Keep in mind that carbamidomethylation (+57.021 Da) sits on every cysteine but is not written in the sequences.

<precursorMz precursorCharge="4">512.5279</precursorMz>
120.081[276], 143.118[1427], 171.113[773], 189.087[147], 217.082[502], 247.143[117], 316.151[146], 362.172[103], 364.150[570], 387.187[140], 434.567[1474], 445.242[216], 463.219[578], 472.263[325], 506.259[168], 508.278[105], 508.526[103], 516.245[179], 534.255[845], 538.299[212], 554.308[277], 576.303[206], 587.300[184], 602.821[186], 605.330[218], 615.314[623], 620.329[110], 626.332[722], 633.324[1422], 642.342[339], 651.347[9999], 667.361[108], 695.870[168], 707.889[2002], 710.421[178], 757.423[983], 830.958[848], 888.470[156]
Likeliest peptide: AVTDFVIPECQKKSPISK, probability 0.99
Theoretical neutral mass: 2046.0820 Da | Precursor mass error: +0.3 ppm | Intensity explained: 95% | Backbone bonds with an ion: 8 of 17
Fragment matches:
y9++	538.299
y10++	602.821
y11++	651.347
y11+++	434.567
y12++	707.889
y12+++	472.263
y13++	757.423
y14++	830.958
y14+++	554.308
y15++	888.470
y16+++	626.332
b2+	171.113
b4+	387.187
b5+	534.255
b6+	633.324
y11-H2O++	642.342
b5-H2O+	516.245
b6-H2O+	615.314
a2+	143.118
a5+	506.259
a6+	605.330
TD-CO internal	189.087
TD internal	217.082
FV internal	247.143
VTD internal	316.151
DFV internal	362.172
TDF internal	364.150
VTDF internal	463.219
F immonium	120.081

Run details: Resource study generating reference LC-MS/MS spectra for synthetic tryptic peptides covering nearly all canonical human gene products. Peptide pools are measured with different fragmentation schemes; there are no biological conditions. Recorded for this sample: run type: standard. Fragmentation: HCD. No biological sample was used; the peptides were synthesised.